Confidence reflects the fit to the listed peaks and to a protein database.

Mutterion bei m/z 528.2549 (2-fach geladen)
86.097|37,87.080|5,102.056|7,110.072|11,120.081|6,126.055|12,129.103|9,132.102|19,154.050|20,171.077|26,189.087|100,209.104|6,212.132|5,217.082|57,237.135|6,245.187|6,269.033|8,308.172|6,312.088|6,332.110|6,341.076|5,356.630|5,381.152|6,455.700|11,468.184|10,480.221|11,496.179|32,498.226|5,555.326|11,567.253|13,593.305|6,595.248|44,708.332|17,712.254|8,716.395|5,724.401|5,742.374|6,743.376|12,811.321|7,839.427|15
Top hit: SEDGDAHVLL (0.99)
Modified residues: none
Molecular formula: C44H70N12O18
Calculated mass: 1054.4931 Da
Share of listed intensity explained: 52%
Bonds covered: 5 of 9
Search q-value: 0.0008
Source protein: Proline-, glutamic acid- and leucine-rich protein 1 (PELP1, Q8IZL8)
Residues: 300-309
Taxon: Homo sapiens
Stretches of unproven order: S1-E2, G4-H7
Annotated peaks:
ion	m/z
immonium L/I	86.097
immonium E	102.056
immonium H	110.072
y1	132.102
a2	189.087
internal-AH	209.104
b2	217.082
internal-HV	237.135
y2	245.187
internal-AHV	308.172
b3	332.110
b7++	356.630
internal-GDAH	381.152
b7	712.254
y7	724.401
b8	811.321
y8	839.427

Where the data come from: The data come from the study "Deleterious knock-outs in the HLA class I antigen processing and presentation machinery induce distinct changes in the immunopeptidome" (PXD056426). Biological source: Homo sapiens. HLA-I complexes immunoprecipitated with cross-linked W6/32 antibody from 10^8 cells, C18 desalting, iRT spike-in; Easy-nLC 1200 with 450 mm C18 column, 120 min gradient, Q Exactive HF-X, DDA Top20 and DIA. Recorded for this sample: strain: HAP1; material: cultured cells; extract: HLA class I immunopeptides (W6/32 immunoprecipitation). No protease step here; the peptides were measured undigested. Fragmentation technique: HCD.